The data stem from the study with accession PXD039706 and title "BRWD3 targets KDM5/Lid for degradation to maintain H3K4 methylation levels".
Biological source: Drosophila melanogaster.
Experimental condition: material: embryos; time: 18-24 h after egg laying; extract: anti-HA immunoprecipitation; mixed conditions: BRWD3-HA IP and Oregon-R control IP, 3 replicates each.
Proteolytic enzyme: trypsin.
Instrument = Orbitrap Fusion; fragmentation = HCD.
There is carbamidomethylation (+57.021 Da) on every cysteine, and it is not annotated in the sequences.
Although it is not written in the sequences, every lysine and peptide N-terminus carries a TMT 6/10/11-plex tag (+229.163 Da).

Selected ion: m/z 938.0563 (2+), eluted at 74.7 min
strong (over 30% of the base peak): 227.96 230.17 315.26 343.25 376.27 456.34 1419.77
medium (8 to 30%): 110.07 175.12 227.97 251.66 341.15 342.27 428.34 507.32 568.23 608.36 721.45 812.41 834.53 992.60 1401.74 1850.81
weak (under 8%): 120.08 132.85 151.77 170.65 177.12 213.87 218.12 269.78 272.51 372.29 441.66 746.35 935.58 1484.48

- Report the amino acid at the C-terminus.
  K = lysine.

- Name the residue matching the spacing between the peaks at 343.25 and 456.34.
  Observed difference: 113.09. Matching residue: leucine or isoleucine (L/I). Residue mass: 113.08.

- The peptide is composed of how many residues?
  Residues: 13.

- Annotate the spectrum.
  376.27 [y1], 507.32 [y2], 608.36 [y3], 721.45 [y4], 834.53 [y5], 935.58 [y6], 992.60 [y7], 1419.77 [y11], 343.25 [b1], 456.34 [b2], 315.26 [a1], 428.34 [a2], 341.15 [internal PNE], 230.17 [tag ion]

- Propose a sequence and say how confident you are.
  IIPNESGTLITMK (confidence 0.99)